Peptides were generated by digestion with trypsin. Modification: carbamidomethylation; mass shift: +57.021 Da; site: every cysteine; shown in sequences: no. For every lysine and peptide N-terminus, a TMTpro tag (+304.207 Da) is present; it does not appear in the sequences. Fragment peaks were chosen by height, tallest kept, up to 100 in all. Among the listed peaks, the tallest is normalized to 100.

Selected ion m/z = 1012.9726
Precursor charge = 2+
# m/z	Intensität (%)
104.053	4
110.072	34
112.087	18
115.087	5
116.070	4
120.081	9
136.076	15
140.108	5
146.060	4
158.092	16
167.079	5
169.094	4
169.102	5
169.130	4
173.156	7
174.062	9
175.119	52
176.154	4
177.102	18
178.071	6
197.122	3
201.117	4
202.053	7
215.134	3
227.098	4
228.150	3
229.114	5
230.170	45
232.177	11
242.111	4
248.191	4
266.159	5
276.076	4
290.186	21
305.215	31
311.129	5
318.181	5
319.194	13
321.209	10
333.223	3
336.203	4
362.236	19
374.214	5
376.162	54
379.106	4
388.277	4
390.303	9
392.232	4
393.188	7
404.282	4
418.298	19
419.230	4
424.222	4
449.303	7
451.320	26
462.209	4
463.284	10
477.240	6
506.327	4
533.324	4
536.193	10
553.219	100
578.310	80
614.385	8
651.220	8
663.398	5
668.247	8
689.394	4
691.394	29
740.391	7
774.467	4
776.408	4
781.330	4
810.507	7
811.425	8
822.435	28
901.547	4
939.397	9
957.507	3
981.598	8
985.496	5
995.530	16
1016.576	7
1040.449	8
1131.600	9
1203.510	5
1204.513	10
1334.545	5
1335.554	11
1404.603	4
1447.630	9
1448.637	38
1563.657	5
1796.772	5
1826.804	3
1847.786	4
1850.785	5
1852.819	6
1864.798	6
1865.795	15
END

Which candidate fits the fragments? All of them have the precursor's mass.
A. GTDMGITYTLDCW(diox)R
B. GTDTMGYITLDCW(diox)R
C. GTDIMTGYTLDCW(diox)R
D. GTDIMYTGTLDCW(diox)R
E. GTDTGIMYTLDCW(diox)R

Answer: D

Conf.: probable
Annotated peaks: 104.05 imm. M; 112.09 imm. R-NH3; 136.08 imm. Y; 158.09 y1-NH3; 175.12 y1; 305.22 cleaved tag; 362.24 b1; 376.16 y2-NH3; 379.11 int(CW(diox)); 393.19 y2; 463.28 b2; 536.19 y3-NH3; 553.22 y3; 578.31 b3; 651.22 y4-NH3; 663.40 a4; 668.25 y4; 691.39 b4; 781.33 y5; 822.44 b5; 939.40 y7; 957.51 a6; 985.50 b6; 1040.45 y8; 1203.51 y9; 1334.55 y10; 1447.63 y11